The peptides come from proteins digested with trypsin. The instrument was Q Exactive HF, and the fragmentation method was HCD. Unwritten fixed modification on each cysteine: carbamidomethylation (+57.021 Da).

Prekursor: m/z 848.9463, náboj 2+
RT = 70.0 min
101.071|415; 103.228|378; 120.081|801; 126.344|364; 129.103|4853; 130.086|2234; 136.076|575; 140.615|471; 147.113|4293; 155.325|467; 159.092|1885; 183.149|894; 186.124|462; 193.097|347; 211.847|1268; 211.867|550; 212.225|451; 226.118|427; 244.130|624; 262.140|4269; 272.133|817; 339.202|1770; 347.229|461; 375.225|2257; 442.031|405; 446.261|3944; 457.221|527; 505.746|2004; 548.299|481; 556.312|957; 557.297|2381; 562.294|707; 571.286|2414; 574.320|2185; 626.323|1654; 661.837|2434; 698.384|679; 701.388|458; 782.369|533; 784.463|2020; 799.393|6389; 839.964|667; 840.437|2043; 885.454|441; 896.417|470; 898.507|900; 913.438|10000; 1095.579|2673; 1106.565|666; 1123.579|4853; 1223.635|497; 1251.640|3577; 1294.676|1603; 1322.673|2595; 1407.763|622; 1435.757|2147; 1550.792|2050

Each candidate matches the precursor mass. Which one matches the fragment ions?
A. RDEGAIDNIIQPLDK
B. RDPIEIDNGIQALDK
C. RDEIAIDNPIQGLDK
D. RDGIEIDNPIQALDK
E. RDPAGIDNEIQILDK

D: RDGIEIDNPIQALDK. Count of matched b and y ions: 8 for A, 15 for B, 9 for C, 21 for D and 8 for E.

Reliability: secure
Fragment annotation: 147.11 y1 +K; 262.14 y2 +D; 375.23 y3 +L; 446.26 y4 +A; 574.32 y5 +Q; 784.46 y7 +PI; 898.51 y8 +N; 272.13 b2 +RD; 571.29 b5 +GIE; 799.39 b7 +ID; 913.44 b8 +N; 457.22 b8 2+; 505.75 b9 2+ +P; 1123.58 b10 +I; 562.29 b10 2+; 1251.64 b11 +Q; 626.32 b11 2+; 1322.67 b12 +A; 661.84 b12 2+; 1435.76 b13 +L; 1550.79 b14 +D; 129.10 y1-H2O; 130.09 y1-NH3; 244.13 y2-H2O; 556.31 y5-H2O; 557.30 y5-NH3; 1407.76 y13-H2O; 782.37 b7-NH3; 896.42 b8-NH3; 1106.57 b10-NH3; 1095.58 a10; 1223.64 a11; 1294.68 a12; 840.44 precursor-NH3 2+; 339.20 int(PIQ); 101.07 imm. Q